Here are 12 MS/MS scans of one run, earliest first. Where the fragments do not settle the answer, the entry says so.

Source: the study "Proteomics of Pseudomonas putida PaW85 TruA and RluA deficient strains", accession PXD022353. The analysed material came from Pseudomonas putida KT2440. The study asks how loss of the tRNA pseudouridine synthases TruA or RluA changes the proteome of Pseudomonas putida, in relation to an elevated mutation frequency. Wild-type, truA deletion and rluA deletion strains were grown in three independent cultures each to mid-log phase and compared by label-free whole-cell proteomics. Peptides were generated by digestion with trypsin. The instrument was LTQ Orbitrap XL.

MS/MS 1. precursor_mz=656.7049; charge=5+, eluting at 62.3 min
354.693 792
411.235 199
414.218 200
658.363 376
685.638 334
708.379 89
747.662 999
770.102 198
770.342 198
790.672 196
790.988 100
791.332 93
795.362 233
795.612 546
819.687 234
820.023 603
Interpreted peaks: {"747.662": "y18^3", "354.693": "b6^2", "820.023": "y20^3+i", "685.638": "y16^3", "819.687": "y20^3", "414.218": "y7^2", "411.235": "b7^2", "790.672": "y19^3", "708.379": "b6"}
ID: VTVRHDLSEGEYDQC[Carbamidomethyl]HAC[Carbamidomethyl]RHPINAQER picked at isotope +2
Match confidence: tentative

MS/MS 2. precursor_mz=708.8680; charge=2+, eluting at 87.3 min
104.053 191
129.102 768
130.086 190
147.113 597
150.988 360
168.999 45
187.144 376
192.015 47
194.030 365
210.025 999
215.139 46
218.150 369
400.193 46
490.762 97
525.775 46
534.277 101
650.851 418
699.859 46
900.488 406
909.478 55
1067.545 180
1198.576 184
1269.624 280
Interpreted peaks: {"129.102": "y1-H2O", "147.113": "y1", "650.851": "y13^2", "218.150": "y2", "1269.624": "b13", "104.053": "imm. M", "130.086": "y1-NH3", "1067.545": "b11", "534.277": "b11^2", "490.762": "b10^2", "909.478": "b9", "699.859": "prec-NH3^2", "400.193": "b4"}
ID: DAGRPALVEASMAK picked at isotope +1
Match confidence: confident
Explained intensity: 54%

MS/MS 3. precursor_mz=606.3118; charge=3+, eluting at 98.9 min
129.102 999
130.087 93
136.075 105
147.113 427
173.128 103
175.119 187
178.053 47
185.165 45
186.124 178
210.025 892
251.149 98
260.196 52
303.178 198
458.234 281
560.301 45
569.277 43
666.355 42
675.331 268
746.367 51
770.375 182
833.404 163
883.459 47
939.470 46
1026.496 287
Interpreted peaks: {"129.102": "y1-H2O", "147.113": "y1", "675.331": "y6", "770.375": "b7", "833.404": "y8", "130.087": "y1-NH3", "260.196": "y2", "746.367": "y7", "883.459": "b8", "560.301": "y5"}
ID: NDN[Deamidated]GRLVLTSADGQDIK
Match confidence: tentative
Lower-ranked matches: N[Deamidated]DNGRLVLTSADGQDIK, doubtful; NDNGRLVLTSADGQDIK picked at isotope +1, doubtful
The extra dalton could be deamidation or an isotope peak.

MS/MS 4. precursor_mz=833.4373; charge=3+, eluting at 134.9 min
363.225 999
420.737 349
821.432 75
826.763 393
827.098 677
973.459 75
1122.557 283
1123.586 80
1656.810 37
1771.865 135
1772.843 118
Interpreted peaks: {"363.225": "y6^2", "827.098": "prec-NH3^3", "826.763": "prec-H2O^3", "420.737": "y7^2", "1771.865": "b15", "1656.810": "b14"}
ID: ESKLDRFPTPEQLDDLPSRPR picked at isotope +2
Match confidence: tentative

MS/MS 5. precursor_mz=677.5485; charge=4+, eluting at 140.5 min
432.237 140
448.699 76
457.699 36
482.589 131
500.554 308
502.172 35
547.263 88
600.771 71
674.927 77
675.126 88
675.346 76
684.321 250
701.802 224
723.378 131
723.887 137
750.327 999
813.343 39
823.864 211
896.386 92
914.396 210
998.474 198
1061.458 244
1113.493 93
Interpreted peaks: {"750.327": "y14^2", "500.554": "y14^3", "684.321": "y5", "1061.458": "b10", "701.802": "y13^2", "823.864": "y15^2", "914.396": "b9", "998.474": "y9", "432.237": "y3", "1113.493": "y10", "896.386": "b9-H2O", "547.263": "y4", "448.699": "b9-H2O^2", "600.771": "y11^2", "813.343": "b8", "457.699": "b9^2"}
ID: GSRPDANN[Deamidated]TFFPSDSDGSAVHDWAR
Match confidence: tentative
Lower-ranked matches: GSRPDAN[Deamidated]NTFFPSDSDGSAVHDWAR, tentative
Same sequence; the site is what is uncertain.

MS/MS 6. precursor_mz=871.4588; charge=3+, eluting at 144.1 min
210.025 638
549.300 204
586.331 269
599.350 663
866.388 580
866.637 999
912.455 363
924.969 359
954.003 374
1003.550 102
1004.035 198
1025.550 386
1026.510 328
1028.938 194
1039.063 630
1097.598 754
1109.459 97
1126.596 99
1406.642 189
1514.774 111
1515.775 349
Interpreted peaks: {"1097.598": "y11", "599.350": "y6", "1039.063": "y20^2", "954.003": "y18^2", "1515.775": "b14+i", "549.300": "y11^2", "1514.774": "b14", "1003.550": "y19^2"}
ID: YSNGLAVGWREPIAPTTAQPAVAKN picked at isotope +1
Match confidence: tentative

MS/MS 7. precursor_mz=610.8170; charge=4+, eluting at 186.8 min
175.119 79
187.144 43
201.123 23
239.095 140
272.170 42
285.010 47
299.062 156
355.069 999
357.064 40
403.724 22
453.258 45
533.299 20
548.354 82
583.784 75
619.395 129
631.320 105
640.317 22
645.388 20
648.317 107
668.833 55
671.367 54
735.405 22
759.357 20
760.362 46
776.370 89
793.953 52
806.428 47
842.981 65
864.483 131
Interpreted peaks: {"648.317": "y6", "631.320": "b11-H2O^2", "776.370": "y7", "583.784": "b10^2", "668.833": "b12^2", "760.362": "y7-NH3+i", "640.317": "b11^2", "759.357": "y7-NH3", "533.299": "y5"}
ID: KHC[Carbamidomethyl]LLNGLDDIGLTLQDSDAIK picked at isotope +1
Match confidence: fairly confident
Explained intensity: 19%

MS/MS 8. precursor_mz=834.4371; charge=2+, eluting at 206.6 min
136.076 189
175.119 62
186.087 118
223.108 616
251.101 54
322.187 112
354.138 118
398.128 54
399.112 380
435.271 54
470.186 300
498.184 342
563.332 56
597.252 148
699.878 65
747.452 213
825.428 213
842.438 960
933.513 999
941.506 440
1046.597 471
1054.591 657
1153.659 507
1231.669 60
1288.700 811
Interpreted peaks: {"933.513": "y8", "1288.700": "y12", "223.108": "a2", "1046.597": "y9", "747.452": "y6", "136.076": "imm. Y", "186.087": "QG internal", "322.187": "y2", "699.878": "y13-H2O^2", "175.119": "y1", "1231.669": "y11", "563.332": "y4", "435.271": "y3", "251.101": "b2"}
ID: SYQGGQLGEALQLFR picked at isotope +1
Match confidence: fairly confident
Explained intensity: 49%

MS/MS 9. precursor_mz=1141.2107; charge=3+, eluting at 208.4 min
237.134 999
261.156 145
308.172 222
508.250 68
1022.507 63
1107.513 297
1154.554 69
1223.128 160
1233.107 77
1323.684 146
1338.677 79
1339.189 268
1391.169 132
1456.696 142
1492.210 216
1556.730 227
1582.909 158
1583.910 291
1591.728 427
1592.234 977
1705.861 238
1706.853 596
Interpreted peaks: {"237.134": "b2", "1592.234": "y29^2", "1107.513": "y30^3", "1556.730": "y28^2", "308.172": "b3", "1492.210": "y27^2", "261.156": "y2", "1456.696": "y26^2", "1391.169": "y25^2", "508.250": "b5"}
ID: VHAEAMAQC[Carbamidomethyl]IGEETGKPLWESATEVTSM[Oxidation]VNK picked at isotope +2
Match confidence: tentative
Lower-ranked matches: VHAEAM[Oxidation]AQC[Carbamidomethyl]IGEETGKPLWESATEVTSMVNK picked at isotope +2, doubtful
Same sequence; the site is what is uncertain.

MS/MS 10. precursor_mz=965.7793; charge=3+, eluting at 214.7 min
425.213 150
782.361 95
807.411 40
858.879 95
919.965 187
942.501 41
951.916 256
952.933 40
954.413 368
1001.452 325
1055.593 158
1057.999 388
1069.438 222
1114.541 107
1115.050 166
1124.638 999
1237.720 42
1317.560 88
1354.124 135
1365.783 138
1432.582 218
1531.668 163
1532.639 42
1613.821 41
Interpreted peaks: {"1057.999": "y19^2", "954.413": "y8", "1001.452": "y18^2", "951.916": "y17^2", "1069.438": "y9", "1432.582": "y12", "1115.050": "y20^2+i", "1531.668": "y13", "425.213": "y3", "1114.541": "y20^2", "858.879": "y15^2", "782.361": "y6", "1317.560": "y11"}
ID: STTDDFLLVADGKVDTFDGDLEDYSR picked at isotope +1
Match confidence: fairly confident
Explained intensity: 59%

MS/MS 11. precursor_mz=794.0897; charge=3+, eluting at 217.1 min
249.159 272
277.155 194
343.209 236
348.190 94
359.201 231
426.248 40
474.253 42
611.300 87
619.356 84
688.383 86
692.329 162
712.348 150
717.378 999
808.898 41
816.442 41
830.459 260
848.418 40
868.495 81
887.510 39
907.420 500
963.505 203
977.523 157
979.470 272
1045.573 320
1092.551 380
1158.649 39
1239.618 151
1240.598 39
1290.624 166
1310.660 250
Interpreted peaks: {"1092.551": "b10", "1045.573": "y10", "979.470": "b9", "830.459": "y16^2", "343.209": "RVS internal", "359.201": "y3", "348.190": "FLS internal", "611.300": "b11^2", "619.356": "y5", "426.248": "b4-H2O", "848.418": "b8", "1158.649": "y11"}
ID: TRVSFEAGMIQ[Deamidated]LGGQAIFLSPR picked at isotope +1
Match confidence: leaning
Lower-ranked matches: TRVSFEAGMIQLGGQAIFLSPR picked at isotope +2, doubtful
The extra dalton could be deamidation or an isotope peak.

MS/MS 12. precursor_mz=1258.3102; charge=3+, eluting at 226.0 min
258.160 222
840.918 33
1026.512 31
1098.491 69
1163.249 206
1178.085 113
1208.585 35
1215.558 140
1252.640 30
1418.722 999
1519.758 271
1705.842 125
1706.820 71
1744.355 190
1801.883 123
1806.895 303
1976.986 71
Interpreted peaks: {"1418.722": "y13", "1806.895": "y16", "1519.758": "y14", "258.160": "a2", "1163.249": "y31^3", "1744.355": "y31^2", "1215.558": "b10", "1705.842": "y15", "1178.085": "b20^2", "1976.986": "y18", "1208.585": "y11"}
ID: WVPLMMEGRDPN[Deamidated]QKLAVTWTPIGTDVNFGEITR
Match confidence: tentative
Lower-ranked matches: WVPLMMEGRDPNQKLAVTWTPIGTDVNFGEITR picked at isotope +1, doubtful; WVPLMMEGRDPNQKLAVTWTPLGTDVNFGEITR picked at isotope +1, doubtful; WVPLMMEGRDPNQ[Deamidated]KLAVTWTPIGTDVNFGEITR, doubtful